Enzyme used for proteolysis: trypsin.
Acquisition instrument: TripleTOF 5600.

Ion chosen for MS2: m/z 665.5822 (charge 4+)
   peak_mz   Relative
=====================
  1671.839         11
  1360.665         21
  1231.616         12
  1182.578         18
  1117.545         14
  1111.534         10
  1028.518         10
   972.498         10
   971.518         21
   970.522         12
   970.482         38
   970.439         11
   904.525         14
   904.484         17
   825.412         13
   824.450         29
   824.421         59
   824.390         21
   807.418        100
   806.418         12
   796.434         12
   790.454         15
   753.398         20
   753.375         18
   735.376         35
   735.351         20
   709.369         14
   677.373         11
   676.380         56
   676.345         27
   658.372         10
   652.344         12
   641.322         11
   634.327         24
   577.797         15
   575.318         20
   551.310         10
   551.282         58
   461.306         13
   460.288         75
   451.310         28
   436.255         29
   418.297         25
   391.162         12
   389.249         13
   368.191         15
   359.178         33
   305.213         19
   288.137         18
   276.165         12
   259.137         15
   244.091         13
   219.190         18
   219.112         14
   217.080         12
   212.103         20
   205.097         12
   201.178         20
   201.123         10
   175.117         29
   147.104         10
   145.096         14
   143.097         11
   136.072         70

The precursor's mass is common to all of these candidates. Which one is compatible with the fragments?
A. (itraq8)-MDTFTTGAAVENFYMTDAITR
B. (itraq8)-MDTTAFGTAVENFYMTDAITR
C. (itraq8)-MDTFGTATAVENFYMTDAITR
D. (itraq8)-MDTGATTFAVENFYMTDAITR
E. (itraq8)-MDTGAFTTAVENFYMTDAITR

B fits best. Compare the matched b and y ions: 10 for A, 13 for B, 11 for C, 10 for D and 11 for E.

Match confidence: 99%
What each peak is:
  807.418 y(7)
  460.288 y(4)
  824.421 b(5)
  551.282 b(2)
  970.482 y(8)
  735.376 b(4)-H2O
  436.255 b(1)
  175.117 y(1)
  634.327 b(3)-H2O
  575.318 y(5)
  305.213 intact tag
  1182.578 b(9)-H2O
  753.375 b(4)
  259.137 y(2)-NH3
  1117.545 y(9)
  219.112 int(AF)
  389.249 y(3)
  205.097 int(FG)
  391.162 int(ENF)
  276.165 y(2)
  1028.518 b(7)
  1111.534 b(8)-H2O